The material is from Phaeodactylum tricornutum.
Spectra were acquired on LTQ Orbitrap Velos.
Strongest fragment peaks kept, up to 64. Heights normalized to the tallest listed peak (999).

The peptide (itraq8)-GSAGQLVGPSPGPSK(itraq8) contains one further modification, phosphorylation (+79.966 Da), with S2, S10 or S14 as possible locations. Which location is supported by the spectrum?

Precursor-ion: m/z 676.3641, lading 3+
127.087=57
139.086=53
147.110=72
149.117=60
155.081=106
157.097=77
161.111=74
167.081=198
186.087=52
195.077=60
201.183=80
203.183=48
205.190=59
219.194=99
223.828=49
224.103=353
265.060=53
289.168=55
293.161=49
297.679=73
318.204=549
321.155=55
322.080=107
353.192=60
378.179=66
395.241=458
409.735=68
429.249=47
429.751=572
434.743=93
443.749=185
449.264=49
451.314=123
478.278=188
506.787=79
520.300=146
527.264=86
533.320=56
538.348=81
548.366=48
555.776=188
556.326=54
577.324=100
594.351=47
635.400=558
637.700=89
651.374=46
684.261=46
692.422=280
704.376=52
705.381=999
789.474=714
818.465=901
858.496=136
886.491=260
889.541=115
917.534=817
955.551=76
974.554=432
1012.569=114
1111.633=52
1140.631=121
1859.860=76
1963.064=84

S10 bears the modification, and the peptide is (itraq8)-GSAGQLVGPS(ph)PGPSK(itraq8). The ion evidence from y3^2 at 318.204, y3 at 635.400 and y5 at 789.474 matches a modified S10 and not a modification on S14. When tested against b6 at 818.465, b7 at 917.534 and b8 at 974.554, the placement at S10 holds and the placement at S2 does not.

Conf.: confident
Fragment assignments:
  127.09 int GP-CO
  155.08 int GP
  157.10 int VG
  186.09 int GQ
  265.06 int PS(ph)
  318.20 y3^2
  322.08 int GPS(ph)
  395.24 y5^2
  429.75 y6-H3PO4^2
  449.26 b2
  451.31 y1
  478.28 y7-H3PO4^2
  506.79 y8-H3PO4^2
  520.30 b3
  527.26 y7^2
  538.35 y2
  555.78 y8^2
  556.33 y9-H3PO4^2
  577.32 b4
  635.40 y3
  692.42 y4
  705.38 b5
  789.47 y5
  818.47 b6
  858.50 y6-H3PO4
  889.54 a7
  917.53 b7
  955.55 y7-H3PO4
  974.55 b8
  1012.57 y8-H3PO4
  1111.63 y9-H3PO4
  1140.63 b10-H3PO4